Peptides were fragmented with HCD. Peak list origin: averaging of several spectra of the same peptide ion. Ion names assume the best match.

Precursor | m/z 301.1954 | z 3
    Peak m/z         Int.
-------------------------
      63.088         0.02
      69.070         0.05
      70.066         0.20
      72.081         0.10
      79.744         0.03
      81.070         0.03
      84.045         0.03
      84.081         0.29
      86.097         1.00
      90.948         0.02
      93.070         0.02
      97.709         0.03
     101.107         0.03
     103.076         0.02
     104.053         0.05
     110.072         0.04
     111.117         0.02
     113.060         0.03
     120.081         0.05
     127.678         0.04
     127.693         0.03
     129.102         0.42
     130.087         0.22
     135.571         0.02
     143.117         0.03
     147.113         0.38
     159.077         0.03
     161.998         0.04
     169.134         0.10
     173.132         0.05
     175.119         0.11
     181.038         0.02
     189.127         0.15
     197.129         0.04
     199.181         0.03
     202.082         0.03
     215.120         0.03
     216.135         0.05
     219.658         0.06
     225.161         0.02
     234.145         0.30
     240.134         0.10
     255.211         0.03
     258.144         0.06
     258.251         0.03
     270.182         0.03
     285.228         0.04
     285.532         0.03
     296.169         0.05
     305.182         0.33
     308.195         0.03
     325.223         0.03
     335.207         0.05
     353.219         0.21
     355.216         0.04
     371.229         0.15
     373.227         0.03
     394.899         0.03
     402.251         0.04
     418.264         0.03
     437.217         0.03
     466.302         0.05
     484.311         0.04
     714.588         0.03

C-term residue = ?
Lysine, i.e. K.

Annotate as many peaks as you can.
[(84.045, "immonium E-H2O"), (84.081, "immonium K-NH3"), (86.097, "immonium L/I"), (101.107, "immonium K"), (129.102, "y1-H2O"), (130.087, "y1-NH3"), (147.113, "y1"), (159.077, "internal AS"), (216.135, "y2-H2O"), (234.145, "y2"), (240.134, "b2-H2O"), (258.144, "b2"), (305.182, "y3"), (353.219, "b3-H2O"), (371.229, "b3"), (418.264, "y4"), (466.302, "b4-H2O"), (484.311, "b4")]

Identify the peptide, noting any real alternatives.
{"EKLIIASK": "high"}

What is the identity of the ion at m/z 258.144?
m/z 258.144 corresponds to b2, i.e. the first 2 residues (EK), charge 1+.

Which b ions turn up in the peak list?
b2, b3 and b4.

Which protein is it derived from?
Protein tas (tas, P0A9T4), residues 80 to 87.